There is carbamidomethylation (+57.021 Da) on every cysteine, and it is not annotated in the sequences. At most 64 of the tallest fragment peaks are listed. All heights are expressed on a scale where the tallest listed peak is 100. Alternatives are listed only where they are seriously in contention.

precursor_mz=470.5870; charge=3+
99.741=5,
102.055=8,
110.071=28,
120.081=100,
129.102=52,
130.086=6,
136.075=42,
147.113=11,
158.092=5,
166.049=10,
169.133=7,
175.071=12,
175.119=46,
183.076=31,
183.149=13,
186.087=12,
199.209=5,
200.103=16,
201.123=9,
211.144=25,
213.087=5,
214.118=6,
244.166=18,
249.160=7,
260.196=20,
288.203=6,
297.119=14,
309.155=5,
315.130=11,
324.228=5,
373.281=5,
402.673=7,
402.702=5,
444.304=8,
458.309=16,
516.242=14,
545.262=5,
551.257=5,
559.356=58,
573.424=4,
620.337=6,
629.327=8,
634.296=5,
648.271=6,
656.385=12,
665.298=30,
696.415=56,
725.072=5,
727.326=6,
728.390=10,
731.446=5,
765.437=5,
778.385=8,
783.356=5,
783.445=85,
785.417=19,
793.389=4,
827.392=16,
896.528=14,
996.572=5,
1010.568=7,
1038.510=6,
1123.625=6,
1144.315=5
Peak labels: 175.119 (y1 +R) | 288.203 (y2 +L) | 458.309 (y4 +GL) | 559.356 (y5 +T) | 696.415 (y6 +H) | 783.445 (y7 +S) | 896.528 (y8 +L) | 1010.568 (y9 +N) | 200.103 (b2 +AQ) | 158.092 (y1-NH3) | 765.437 (y7-H2O) | 183.076 (b2-NH3) | 297.119 (internal EAN-H2O) | 315.130 (internal EAN) | 102.055 (imm. E) | 110.071 (imm. H)
Assignment: AQEANLSHTGLLR
Posterior probability: 99%
Molecular formula: C59H100N20O20; Monoisotopic mass: 1408.7423 Da; Mass error: -2.2 ppm; Explained intensity: 41%; Bond coverage: 9 of 12; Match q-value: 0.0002; Protein match: Putative talin (A0A3Q0KS78); Location: 448-460; Stretches of unproven order: A1-Q2, E3-A4, G10-L11

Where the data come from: The sample is from Schistosoma mansoni. Sample conditions: material: esophageal fragment of adult worm; time: adult, 45 days after mouse infection. Digestion enzyme: trypsin. Source instrument: Q Exactive HF.